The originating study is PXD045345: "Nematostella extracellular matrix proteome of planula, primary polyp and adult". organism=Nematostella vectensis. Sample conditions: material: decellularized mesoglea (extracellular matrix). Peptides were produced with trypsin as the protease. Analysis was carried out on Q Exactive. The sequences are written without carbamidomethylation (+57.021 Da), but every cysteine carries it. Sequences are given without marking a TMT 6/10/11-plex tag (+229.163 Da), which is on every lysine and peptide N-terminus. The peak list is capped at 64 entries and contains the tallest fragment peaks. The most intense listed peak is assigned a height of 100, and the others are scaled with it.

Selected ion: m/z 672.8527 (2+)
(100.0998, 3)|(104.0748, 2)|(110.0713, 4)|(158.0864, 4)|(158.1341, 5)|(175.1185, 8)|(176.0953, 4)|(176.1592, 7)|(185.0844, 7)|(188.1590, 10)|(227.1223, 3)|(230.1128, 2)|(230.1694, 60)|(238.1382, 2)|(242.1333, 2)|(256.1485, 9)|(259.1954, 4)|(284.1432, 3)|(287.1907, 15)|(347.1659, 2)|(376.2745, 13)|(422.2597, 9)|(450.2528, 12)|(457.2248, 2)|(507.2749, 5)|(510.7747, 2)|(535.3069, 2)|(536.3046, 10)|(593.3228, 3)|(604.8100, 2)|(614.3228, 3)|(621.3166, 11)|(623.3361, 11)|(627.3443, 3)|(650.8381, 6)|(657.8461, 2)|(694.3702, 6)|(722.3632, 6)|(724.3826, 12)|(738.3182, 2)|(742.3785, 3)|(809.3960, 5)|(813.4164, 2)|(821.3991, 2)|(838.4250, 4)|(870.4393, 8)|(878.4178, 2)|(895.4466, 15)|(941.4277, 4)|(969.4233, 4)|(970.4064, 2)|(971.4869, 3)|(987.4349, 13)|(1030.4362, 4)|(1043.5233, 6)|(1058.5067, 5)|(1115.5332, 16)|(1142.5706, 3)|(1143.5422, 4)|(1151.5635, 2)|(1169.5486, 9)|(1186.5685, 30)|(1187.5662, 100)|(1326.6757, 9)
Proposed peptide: GYGNTSCK
Confidence: very high
Mods: only the fixed ones
Theoretical neutral mass: 1343.6909 Da
Mass error: -0.1 ppm
Explained intensity: 41%
Bond coverage: 7 of 7
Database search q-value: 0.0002
Species: Nematostella vectensis
Measured neutral mass: 1343.691 Da
Residues the ladder does not order: none
Peaks accounted for: 230.1694 = tag ion, 259.1954 = a1, 287.1907 = b1, 376.2745 = y1, 422.2597 = a2, 450.2528 = b2, 507.2749 = b3, 536.3046 = y2, 593.3228 = a4, 621.3166 = b4, 623.3361 = y3, 694.3702 = a5, 722.3632 = b5, 724.3826 = y4, 809.3960 = b6, 821.3991 = y5-NH3, 838.4250 = y5, 878.4178 = y6-NH3, 895.4466 = y6, 941.4277 = a7, 969.4233 = b7, 1058.5067 = y7